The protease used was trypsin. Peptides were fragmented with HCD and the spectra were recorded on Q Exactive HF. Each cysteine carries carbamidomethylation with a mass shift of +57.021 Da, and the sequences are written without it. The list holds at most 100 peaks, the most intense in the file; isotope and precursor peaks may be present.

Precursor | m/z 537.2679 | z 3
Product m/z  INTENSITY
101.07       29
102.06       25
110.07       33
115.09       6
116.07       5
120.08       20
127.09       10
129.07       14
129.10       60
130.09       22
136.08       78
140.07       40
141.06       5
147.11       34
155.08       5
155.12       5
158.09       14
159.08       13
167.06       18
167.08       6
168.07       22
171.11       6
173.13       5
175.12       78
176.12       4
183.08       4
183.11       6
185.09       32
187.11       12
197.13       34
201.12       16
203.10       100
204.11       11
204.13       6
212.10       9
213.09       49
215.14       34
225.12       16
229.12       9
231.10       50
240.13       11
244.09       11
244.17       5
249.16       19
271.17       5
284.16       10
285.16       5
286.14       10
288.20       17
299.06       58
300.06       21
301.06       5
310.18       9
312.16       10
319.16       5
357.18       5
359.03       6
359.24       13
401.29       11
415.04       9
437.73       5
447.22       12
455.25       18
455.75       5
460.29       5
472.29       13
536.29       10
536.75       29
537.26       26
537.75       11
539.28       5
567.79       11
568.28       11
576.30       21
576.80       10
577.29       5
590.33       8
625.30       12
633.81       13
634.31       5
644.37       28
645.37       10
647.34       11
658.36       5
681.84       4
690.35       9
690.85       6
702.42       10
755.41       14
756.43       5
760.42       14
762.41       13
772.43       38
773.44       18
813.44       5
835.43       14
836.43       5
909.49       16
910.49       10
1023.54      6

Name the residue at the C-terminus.
R (arginine).

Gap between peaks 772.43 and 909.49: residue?
The gap is 137.06, which matches histidine (H), residue mass 137.06.

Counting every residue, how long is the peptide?
Residues: 14.

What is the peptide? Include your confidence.
TELDGANHQNEILR
Match confidence: 0.99

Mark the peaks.
m/z 203.10: a2
m/z 175.12: y1
m/z 231.10: b2
m/z 213.09: b2-H2O
m/z 772.43: y6
m/z 110.07: Imm-H
m/z 101.07: Imm-Q
m/z 644.37: y5
m/z 102.06: Imm-E
m/z 576.30: y10++
m/z 773.44: y6 isotope
m/z 455.25: y7++
m/z 288.20: y2
m/z 909.49: y7
m/z 158.09: y1-NH3
m/z 755.41: y6-NH3
m/z 633.81: y11++
m/z 625.30: y11-NH3++
m/z 401.29: y3
m/z 567.79: y10-NH3++
m/z 204.11: a2 isotope
m/z 244.09: internal-DGA
m/z 910.49: y7 isotope
m/z 286.14: internal-LDG
m/z 645.37: y5 isotope
m/z 576.80: y10++ isotope
m/z 690.35: y12++
m/z 690.85: y12++ isotope
m/z 1023.54: y8
m/z 539.28: y9-NH3++
m/z 271.17: y2-NH3
m/z 634.31: y11++ isotope
m/z 357.18: internal-NEI
m/z 176.12: y1 isotope
m/z 681.84: y12-NH3++

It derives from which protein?
Nucleoprotein TPR/MLP1 domain-containing protein (PHATRDRAFT_35556, B7FZR5), residues 1401 to 1414.

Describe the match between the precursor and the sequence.
Calculated m/z: 537.2691; error: -2.3 ppm.

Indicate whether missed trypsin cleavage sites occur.
Missed sites: 0.